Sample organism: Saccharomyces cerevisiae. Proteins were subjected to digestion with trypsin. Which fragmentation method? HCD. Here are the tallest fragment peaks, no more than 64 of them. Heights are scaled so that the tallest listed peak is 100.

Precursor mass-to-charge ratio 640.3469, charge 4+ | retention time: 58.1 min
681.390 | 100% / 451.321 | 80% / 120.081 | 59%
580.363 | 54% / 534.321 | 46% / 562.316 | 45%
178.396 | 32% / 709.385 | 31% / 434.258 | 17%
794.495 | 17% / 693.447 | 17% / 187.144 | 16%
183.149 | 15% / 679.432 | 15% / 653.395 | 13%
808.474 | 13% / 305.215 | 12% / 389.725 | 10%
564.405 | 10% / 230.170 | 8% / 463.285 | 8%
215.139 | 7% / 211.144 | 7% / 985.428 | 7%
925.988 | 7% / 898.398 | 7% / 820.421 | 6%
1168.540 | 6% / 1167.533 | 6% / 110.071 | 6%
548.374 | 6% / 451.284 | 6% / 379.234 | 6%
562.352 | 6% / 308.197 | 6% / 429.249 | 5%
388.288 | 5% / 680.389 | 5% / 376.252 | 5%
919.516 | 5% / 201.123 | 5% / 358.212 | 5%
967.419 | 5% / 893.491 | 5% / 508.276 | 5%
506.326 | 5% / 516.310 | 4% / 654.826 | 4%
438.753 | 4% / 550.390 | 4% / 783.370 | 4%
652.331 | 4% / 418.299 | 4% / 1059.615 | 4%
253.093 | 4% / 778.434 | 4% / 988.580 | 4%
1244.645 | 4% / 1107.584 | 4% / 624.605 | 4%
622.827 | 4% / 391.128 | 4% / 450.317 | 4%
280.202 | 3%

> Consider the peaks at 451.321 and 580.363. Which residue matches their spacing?
The separation is 129.042, consistent with glutamate (E) at residue mass 129.043.

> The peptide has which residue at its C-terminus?
K, that is, lysine.

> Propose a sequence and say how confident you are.
[TMTpro]-ASAFPPIAEGSMDSVTIEK[TMTpro] [secure, 99%]

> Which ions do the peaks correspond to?
y1 at 451.321, y2 at 580.363, y3 at 693.447, y4 at 794.495, b1 at 376.252, b2 at 463.285, b3 at 534.321, b4 at 681.390, b7 at 988.580, b8 at 1059.615, y2-H2O at 562.352, b3-H2O at 516.310, a3 at 506.326, a4 at 653.395, int. PI-CO at 183.149, int. TI-CO at 187.144, int. VT at 201.123, int. PI at 211.144, int. TI at 215.139, int. PPI at 308.197, int. PPIA at 379.234, int. GSMD at 391.128, int. PPIAE at 508.276, Imm-F at 120.081, intact tag at 305.215

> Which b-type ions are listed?
b1, b2, b3, b4, b7 and b8.

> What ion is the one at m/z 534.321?
Peak at m/z 534.321, assigned b3: the first 3 residues (ASA), charge 1+.

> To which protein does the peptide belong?
Probable electron transfer flavoprotein subunit alpha, mitochondrial (AIM45, Q12480), residues 177 to 195.